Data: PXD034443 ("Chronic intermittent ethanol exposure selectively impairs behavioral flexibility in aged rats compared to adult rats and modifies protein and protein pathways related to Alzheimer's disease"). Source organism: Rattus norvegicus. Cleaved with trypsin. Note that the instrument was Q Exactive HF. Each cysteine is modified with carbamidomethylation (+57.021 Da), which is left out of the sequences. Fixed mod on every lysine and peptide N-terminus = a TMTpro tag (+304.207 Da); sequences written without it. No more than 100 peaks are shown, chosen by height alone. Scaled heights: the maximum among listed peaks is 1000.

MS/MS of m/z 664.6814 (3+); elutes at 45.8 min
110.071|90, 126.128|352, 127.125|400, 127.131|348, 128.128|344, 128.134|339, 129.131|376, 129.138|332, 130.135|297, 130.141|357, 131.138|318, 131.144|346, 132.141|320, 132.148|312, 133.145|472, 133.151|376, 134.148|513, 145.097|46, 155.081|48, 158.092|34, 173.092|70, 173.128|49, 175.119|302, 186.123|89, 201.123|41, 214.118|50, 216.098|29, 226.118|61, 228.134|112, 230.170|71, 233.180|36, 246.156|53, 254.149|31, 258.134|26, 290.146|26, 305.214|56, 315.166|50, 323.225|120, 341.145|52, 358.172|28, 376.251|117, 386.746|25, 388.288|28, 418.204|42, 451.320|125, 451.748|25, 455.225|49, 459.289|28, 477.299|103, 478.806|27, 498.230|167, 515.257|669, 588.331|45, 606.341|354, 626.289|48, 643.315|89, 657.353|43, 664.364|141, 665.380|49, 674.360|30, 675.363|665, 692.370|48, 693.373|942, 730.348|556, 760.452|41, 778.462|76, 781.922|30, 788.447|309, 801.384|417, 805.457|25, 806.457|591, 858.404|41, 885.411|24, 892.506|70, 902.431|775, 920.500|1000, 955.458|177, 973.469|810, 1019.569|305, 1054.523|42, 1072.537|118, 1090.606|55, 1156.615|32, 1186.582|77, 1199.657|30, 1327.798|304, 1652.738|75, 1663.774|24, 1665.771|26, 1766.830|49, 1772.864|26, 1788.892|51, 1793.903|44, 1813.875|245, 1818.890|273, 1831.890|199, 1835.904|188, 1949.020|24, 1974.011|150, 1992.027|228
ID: ATESLNVATASQPGADR, 0.99
Chemical formula: C76[13C]7H139N23[15N]2O31; Precursor mass error: -1.0 ppm; Intensity explained: 85%; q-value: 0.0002
Ions assigned: b6 920.500, b4 693.373, y10 973.469, y9 902.431, y5 515.257, b4-H2O 675.363, b5 806.457, y7 730.348, reporter ion 134.148, reporter ion 133.145, y8 801.384, reporter ion 127.125, reporter ion 129.131, reporter ion 133.151, reporter ion 130.141, b3 606.341, reporter ion 126.128, reporter ion 127.131, reporter ion 131.144, reporter ion 128.128, reporter ion 128.134, reporter ion 129.138, reporter ion 132.141, reporter ion 131.138, reporter ion 132.148, b5-H2O 788.447, b7 1019.569, y1 175.119, reporter ion 130.135, precursor 1992.027, y10-H2O 955.458, y5-NH3 498.230, y11 1072.537, b1 376.251, internal LN 228.134, b2 477.299, y6 643.315, internal NV-CO 186.123, y12 1186.582, a5 778.462, internal AT 173.092, a6 892.506, internal QP 226.118, whole tag 305.214, b8 1090.606, internal PGAD 341.145, internal NV 214.118, internal SLN 315.166, internal SL-CO 173.128, a4 665.380, y6-NH3 626.289, internal PG 155.081, internal AT-CO 145.097, b3-H2O 588.331, y11-H2O 1054.523, y4 418.204, internal SL 201.123, y1-NH3 158.092, internal SQ 216.098, b2-H2O 459.289, y2 290.146, y5^2 258.134, y9-NH3 885.411